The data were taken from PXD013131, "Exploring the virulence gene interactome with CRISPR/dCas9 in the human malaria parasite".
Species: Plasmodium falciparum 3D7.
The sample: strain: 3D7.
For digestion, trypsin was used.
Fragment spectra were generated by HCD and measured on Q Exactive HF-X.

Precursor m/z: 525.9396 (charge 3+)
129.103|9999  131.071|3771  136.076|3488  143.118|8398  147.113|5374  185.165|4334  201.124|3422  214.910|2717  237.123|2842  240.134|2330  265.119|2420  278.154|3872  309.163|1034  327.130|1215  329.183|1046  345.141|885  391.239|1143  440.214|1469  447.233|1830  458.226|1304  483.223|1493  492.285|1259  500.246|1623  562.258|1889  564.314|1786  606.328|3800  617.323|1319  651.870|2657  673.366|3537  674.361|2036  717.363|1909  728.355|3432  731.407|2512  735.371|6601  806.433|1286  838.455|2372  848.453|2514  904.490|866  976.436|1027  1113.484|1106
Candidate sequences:
1. VEKGGEQIENTLMK (99%)
Modifications: none
Molecular formula: C66H114N18O24S
Calculated monoisotopic mass: 1574.7974 Da
Mass error: -0.3 ppm
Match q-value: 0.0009
Organism: Plasmodium falciparum
Fragment assignments:
  147.113 y1
  278.154 y2
  391.239 y3
  492.285 y4
  606.328 y5
  735.371 y6
  848.453 y7
  728.355 b7
  129.103 y1-H2O
  717.363 y6-H2O
  201.124 a2
  327.130 internal-ENT-H2O
  329.183 internal-NTL
  345.141 internal-ENT
  458.226 internal-IENT